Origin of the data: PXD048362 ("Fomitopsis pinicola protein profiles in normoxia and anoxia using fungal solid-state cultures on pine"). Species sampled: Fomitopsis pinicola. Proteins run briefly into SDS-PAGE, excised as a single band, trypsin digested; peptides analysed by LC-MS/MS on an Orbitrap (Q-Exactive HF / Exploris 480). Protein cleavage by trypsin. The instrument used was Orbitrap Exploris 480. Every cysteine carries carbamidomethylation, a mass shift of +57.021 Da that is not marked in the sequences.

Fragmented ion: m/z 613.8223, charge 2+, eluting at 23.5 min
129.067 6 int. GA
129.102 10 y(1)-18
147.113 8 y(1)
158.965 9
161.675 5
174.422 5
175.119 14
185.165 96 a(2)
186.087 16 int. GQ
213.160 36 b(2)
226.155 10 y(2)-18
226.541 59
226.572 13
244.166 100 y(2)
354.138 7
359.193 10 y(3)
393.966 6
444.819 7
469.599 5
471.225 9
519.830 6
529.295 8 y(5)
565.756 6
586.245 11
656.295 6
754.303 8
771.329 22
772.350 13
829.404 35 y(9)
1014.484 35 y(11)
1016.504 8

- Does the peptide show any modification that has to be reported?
  None to report.

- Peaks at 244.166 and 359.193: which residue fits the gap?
  The gap comes to 115.027. The residue that fits is aspartate (D), residue mass 115.027.

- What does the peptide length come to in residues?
  Length: 13 residues.

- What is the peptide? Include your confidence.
  LVGQGGADAVDPK
Conf.: almost certain, 99%
Alternative assignments: n/a

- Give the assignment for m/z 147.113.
  m/z 147.113 is labelled y(1), which refers to the last residue (K), charge 1+.